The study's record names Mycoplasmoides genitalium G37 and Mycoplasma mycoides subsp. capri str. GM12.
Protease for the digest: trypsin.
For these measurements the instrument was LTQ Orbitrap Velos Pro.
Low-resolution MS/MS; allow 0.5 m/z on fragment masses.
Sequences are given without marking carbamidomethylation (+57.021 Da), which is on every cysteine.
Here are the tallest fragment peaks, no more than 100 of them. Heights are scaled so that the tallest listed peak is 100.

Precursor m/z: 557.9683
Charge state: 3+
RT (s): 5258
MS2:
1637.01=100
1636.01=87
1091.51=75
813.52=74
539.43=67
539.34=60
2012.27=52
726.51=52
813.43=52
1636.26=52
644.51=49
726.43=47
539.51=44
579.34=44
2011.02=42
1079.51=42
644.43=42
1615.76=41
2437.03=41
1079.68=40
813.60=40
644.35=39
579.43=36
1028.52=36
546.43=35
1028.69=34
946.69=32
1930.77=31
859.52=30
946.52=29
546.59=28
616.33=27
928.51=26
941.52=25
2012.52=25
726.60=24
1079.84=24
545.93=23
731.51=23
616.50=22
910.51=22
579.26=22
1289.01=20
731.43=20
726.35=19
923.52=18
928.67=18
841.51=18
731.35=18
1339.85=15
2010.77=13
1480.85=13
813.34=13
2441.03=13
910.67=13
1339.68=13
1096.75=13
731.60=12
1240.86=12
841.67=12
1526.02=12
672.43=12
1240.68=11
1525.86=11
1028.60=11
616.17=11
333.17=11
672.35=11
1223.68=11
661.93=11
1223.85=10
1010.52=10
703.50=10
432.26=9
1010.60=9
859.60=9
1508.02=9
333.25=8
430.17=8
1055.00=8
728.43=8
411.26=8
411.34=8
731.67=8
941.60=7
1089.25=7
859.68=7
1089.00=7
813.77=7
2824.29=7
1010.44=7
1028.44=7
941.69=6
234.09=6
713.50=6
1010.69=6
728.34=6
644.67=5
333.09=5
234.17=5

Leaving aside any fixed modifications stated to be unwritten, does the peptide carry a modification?
None.

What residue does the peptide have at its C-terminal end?
Lysine (K)

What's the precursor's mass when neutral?
1670.883 Da, found by subtracting 1.00728 from the m/z and multiplying the difference by 3.

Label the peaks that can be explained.
y3 +GEK	333.17
y4 +V	432.26
y5 +F	579.34
y6 +F	726.51
y7 +S	813.52
y8 +Q	941.52
y9 +S	1028.52
b5	644.51
b6 +S	731.51
b7 +Q	859.52
b7++	430.17
b8 +S	946.69
b10 +FF	1240.86
b11 +V	1339.85
b13 +GE	1526.02
y8-H2O	923.52
y9-H2O	1010.52
b6-H2O	713.50
b7-H2O	841.51
b8-H2O	928.51
b10-NH3	1223.68
a5	616.50
a6	703.50

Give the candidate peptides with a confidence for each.
IRNFLSQSFFVGEK - 99%

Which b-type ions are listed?
b5, b6, b7, b8, b10, b11 and b13.

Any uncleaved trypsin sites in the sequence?
1, namely after R2.